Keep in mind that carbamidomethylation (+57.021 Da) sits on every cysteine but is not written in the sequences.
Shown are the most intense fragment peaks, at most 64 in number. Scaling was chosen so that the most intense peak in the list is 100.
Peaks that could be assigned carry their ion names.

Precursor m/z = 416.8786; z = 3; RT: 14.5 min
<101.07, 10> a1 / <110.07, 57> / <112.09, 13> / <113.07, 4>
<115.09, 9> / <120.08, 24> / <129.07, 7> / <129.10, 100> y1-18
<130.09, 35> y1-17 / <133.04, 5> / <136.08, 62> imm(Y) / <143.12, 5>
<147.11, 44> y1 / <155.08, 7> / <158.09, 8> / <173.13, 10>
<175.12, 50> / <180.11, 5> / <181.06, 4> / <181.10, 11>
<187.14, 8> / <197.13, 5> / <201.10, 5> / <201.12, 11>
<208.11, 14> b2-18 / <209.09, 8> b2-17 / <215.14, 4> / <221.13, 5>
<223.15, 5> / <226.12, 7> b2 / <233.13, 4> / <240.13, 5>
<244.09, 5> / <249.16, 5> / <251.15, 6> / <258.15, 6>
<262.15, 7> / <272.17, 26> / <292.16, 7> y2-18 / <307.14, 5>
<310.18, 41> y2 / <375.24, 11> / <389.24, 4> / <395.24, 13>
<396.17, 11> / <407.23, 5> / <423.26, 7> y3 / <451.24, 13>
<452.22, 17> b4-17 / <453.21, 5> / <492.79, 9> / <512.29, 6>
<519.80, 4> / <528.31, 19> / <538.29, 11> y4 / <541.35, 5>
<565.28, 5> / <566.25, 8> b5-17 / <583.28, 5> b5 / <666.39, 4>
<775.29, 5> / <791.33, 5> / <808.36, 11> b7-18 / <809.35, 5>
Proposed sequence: QPKDNQDIYK (secure, 99%)
Modifications: none
Formula: C54H85N15O19
Monoisotopic mass: 1247.6146 Da
Mass error: -0.5 ppm
Bonds covered: 6 of 9
Precursor neutral mass: 1247.614 Da
Order not fixed by the main ion series: Q1-P2, K3-N5

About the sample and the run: Sample conditions: run type: standard. Fragmentation mode: HCD. The sample consists of synthetic peptides.